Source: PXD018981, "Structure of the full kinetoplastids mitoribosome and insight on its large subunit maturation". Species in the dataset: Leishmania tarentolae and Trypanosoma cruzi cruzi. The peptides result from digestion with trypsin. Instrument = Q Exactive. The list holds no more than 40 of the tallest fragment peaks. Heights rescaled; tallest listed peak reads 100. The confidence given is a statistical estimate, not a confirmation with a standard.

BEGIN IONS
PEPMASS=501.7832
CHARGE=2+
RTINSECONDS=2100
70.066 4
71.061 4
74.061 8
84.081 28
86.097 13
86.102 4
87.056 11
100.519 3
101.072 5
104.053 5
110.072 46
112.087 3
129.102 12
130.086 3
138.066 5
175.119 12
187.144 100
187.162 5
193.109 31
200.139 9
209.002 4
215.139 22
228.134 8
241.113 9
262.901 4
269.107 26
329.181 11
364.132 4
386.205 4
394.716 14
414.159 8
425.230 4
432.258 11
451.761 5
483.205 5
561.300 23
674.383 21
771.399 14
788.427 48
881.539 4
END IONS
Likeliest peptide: TLNIEKER
ID confidence: firm
Runners-up: n/a
Modifications: none
Monoisotopic mass: 1001.5506 Da
Precursor mass error: +1.3 ppm
Intensity explained: 65%
Bonds covered: 5 of 7
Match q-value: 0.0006
Observed mass: 1001.552 Da
Residues the ladder does not order: T1-L2, K6-E7
Ion assignments: y1 +R at 175.12, y3 +KE at 432.26, y4 +E at 561.30, y5 +I at 674.38, y6 +N at 788.43, y6++ at 394.72, b2 +TL at 215.14, b3 +N at 329.18, y6-NH3 at 771.40, y6-NH3++ at 386.21, a1 at 74.06, a2 at 187.14, internal-LN-CO at 200.14, internal-LN at 228.13, imm(K-NH3) at 84.08, imm(L/I) at 86.10, imm(N) at 87.06, imm(R-NH3) at 112.09